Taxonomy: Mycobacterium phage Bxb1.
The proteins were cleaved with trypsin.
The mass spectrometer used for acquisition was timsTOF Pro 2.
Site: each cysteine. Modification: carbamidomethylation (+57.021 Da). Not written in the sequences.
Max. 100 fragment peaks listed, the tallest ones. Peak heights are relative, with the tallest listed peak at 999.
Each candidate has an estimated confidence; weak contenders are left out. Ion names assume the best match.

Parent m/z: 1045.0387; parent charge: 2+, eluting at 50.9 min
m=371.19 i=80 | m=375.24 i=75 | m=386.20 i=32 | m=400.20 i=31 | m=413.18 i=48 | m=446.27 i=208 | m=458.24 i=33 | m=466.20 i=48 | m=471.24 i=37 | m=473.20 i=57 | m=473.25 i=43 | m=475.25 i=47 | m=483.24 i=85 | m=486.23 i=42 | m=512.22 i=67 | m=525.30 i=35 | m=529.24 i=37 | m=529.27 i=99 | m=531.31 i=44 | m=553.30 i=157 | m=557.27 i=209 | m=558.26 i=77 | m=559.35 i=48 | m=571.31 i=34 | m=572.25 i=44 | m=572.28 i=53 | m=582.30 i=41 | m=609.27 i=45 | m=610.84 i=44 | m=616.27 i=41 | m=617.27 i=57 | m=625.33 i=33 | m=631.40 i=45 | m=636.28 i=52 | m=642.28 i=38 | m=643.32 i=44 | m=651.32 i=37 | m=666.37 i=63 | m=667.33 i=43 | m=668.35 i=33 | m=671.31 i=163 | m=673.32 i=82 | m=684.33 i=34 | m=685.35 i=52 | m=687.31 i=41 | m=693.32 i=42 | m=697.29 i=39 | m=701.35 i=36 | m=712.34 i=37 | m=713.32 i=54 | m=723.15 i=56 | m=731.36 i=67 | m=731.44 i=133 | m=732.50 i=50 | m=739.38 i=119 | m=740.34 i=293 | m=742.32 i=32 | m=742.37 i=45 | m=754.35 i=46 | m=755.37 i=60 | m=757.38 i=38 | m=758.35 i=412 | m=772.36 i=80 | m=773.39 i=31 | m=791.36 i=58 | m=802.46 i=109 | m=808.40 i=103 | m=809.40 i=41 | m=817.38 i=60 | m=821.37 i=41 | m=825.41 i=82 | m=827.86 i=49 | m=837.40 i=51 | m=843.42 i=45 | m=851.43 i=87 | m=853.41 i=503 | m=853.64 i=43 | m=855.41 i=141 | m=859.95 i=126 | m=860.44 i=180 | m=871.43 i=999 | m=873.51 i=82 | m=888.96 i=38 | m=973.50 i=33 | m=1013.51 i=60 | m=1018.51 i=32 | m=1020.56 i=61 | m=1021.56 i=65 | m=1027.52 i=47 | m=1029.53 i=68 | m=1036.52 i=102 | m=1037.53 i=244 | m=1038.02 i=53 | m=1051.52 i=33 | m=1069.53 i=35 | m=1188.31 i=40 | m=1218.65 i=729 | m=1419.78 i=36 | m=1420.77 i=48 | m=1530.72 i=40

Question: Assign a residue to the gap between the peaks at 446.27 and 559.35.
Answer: The residue mass of leucine or isoleucine (L/I) is 113.08, which matches the gap of 113.08.

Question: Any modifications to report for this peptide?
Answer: Yes. Modification list: oxidation on M11.

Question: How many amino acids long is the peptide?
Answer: Residues: 20.

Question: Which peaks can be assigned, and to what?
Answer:
* 375.24 = y(3) +SIR
* 446.27 = y(4) +A
* 559.35 = y(5) +I
* 731.44 = y(7) +TA
* 802.46 = y(8) +A
* 873.51 = y(9) +A
* 1020.56 = y(10) +M(+15.99)
* 1218.65 = y(12) +PT
* 666.37 = y(13)(2+) +I
* 859.95 = y(16)(2+) +WNS
* 371.19 = b(4)
* 557.27 = b(5) +W
* 671.31 = b(6) +N
* 758.35 = b(7) +S
* 871.43 = b(8) +I
* 1069.53 = b(10) +PT
* 1530.72 = b(15)
* 851.43 = y(16)-NH3(2+)
* 740.34 = b(7)-H2O
* 853.41 = b(8)-H2O
* 1051.52 = b(10)-H2O
* 529.27 = a(5)
* 643.32 = a(6)
* 1036.52 = parent-NH3(2+)
* 400.20 = internal VWN
* 486.23 = internal AEVW
* 529.24 = internal EVWN
* 860.44 = y(16)(2+) iso1

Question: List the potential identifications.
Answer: AAEVWNSIPTM(+15.99)AATAIASIR
Estimated confidence: firm
Close rivals: -

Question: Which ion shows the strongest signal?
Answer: m/z: 871.43 | Ion: b(8) | Description: the first 8 residues (AAEVWNSI), charge 1+

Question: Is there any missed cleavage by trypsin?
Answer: No.

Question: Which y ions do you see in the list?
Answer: y3, y4, y5, y7, y8, y9, y10, y12, y13 and y16.